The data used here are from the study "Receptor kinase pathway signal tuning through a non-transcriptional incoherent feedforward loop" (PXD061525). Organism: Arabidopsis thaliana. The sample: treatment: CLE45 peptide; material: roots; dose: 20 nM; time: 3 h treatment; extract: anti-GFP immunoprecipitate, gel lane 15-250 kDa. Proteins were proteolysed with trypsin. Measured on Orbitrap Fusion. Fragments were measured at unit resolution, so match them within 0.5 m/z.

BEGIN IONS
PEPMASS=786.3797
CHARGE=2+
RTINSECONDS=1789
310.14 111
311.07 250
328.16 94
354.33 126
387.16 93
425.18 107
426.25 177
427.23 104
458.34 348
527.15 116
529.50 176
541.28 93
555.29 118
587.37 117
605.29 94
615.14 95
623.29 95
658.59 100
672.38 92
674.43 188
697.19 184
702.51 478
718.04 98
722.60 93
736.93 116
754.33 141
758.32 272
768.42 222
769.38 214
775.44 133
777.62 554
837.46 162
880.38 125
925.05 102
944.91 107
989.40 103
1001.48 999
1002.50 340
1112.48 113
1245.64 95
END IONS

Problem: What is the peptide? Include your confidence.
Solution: QAQDQPETSEPTLK 0.99

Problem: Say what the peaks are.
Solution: {"y4": 458.34, "y5": 587.37, "y6": 674.43, "y7": 775.44, "y9": 1001.48, "y11++": 623.29, "y13++": 722.60, "b3": 328.16, "b3-H2O": 310.14, "b3-NH3": 311.07, "b4-H2O": 425.18, "b4-NH3": 426.25, "b8-H2O": 880.38, "precursor-H2O++": 777.62, "y9 M+1": 1002.50}

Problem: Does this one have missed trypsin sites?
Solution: Zero missed sites.

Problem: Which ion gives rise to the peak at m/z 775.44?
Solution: For m/z 775.44, the assignment is y7: the last 7 residues (TSEPTLK), charge 1+.